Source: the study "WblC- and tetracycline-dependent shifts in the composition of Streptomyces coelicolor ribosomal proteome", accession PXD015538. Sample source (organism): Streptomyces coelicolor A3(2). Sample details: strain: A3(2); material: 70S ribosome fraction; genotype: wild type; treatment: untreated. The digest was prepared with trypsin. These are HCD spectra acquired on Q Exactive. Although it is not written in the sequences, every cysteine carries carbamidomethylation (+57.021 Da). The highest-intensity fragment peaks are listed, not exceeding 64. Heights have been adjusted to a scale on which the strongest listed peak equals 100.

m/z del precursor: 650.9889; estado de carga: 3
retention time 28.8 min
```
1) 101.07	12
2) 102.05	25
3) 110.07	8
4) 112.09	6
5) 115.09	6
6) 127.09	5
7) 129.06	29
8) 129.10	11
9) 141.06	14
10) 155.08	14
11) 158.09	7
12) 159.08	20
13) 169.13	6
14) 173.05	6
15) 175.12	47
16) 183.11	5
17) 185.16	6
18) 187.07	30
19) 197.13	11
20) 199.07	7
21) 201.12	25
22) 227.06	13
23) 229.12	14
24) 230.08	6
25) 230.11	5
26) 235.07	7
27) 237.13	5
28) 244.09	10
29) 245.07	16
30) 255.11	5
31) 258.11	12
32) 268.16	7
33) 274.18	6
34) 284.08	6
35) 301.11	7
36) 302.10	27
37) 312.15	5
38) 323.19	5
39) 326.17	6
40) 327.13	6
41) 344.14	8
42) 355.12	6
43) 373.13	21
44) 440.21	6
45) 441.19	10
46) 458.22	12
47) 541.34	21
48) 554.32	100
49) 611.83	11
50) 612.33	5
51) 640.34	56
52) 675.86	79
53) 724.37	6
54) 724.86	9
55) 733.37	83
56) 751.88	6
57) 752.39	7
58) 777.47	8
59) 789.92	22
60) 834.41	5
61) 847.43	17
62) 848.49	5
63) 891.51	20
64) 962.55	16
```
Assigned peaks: {"101.07": "a(2)", "102.05": "immonium E", "112.09": "immonium R-NH3", "127.09": "internal GP-CO", "129.06": "b(2)", "155.08": "internal GP", "158.09": "y(1)-NH3", "159.08": "internal GE-CO", "173.05": "internal GD", "175.12": "y(1)", "187.07": "internal GE", "201.12": "internal DL-CO", "227.06": "internal ED-H2O", "229.12": "internal DL", "230.08": "internal GDG", "230.11": "a(3)", "244.09": "internal DAG", "245.07": "internal ED", "258.11": "b(3)", "268.16": "internal PGL", "274.18": "y(2)", "284.08": "internal GED-H2O", "301.11": "internal AGDG", "302.10": "internal GED", "344.14": "internal DLD", "355.12": "b(4)-H2O", "373.13": "b(4)", "541.34": "y(5)", "554.32": "y(12)++", "611.83": "y(13)++", "640.34": "y(14)++", "675.86": "y(15)++", "724.37": "y(16)-H2O++", "724.86": "y(16)-NH3++", "733.37": "y(16)++", "777.47": "y(7)-NH3", "789.92": "y(17)++", "847.43": "y(18)++", "891.51": "y(9)-NH3", "962.55": "y(10)-NH3"}
Peptide call: AGEDLDAGDGAAGGPRPGLVR, 99%
Mods: none
Mass error: -5.5 ppm
Backbone bonds with an ion: 11 of 20
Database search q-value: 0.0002
From protein: Exopolysaccharide phosphotransferase SCO2594 (SCO2594, Q9L1I2)
Protein positions: 253-273
Protein's organism: Streptomyces coelicolor